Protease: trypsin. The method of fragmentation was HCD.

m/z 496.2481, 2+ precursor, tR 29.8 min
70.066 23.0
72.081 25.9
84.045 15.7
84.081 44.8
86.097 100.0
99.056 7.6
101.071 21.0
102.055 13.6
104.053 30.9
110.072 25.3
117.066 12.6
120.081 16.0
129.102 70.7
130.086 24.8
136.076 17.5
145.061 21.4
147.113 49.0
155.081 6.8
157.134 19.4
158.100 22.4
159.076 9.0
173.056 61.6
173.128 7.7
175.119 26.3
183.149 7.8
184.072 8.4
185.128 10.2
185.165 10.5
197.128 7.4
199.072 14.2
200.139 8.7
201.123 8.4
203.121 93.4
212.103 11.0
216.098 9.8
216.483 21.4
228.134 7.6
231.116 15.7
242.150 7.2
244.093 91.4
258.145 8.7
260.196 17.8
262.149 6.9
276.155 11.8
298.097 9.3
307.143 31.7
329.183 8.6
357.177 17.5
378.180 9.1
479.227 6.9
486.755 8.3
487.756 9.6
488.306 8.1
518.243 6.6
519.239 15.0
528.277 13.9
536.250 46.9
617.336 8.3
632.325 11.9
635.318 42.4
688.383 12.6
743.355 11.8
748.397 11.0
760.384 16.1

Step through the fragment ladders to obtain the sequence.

In neutral form, the 2+ precursor at m/z 496.2481 has a mass of 990.482 Da.

Series: y; read from: C-terminus; start: water plus a proton (19.018):
y1 147.113: +128.095 = K
y2 307.143: +160.030 = C(+57.02)
y3 378.180: +71.037 = A
y4 479.227: +101.047 = T
y5 536.250: +57.023 = G
y6 635.318: +99.068 = V
y7 748.397: +113.079 = L/I
Going from the last y ion to the whole peptide (MH+): 243.09 = tentatively D + Q, or E + N, or G + W, order unknown

b ladder as read from the N-terminus, with a proton (1.007) as the base:
b2 173.056: +172.049 = tentatively D + G, order unknown
b3 244.093: +71.037 = A
b4 357.177: +113.084 = L/I

So far the sequence reads <172.049>ALVGTAC[+57.0215]K, with masses in place of the unread parts. Any L could be I.

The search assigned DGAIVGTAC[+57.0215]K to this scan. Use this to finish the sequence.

DG weighs 172.048, for the gap of 172.049.
The whole peptide comes to 990.480 Da, against 990.482 measured.

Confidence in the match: 99%
Ions assigned: y_1 147.113, y_2 307.143, y_3 378.180, y_4 479.227, y_5 536.250, y_6 635.318, y_7 748.397, b_2 173.056, b_3 244.093, b_4 357.177, y_1-H2O 129.102, y_1-NH3 130.086, y_5-H2O 518.243, a_2 145.061, a_3 216.098, a_4 329.183, internal-AI-CO 157.134, internal-GT 159.076, internal-AI 185.128, internal-GAI 242.150, internal-VGT 258.145, V immonium 72.081, K-NH3 immonium 84.081, L/I immonium 86.097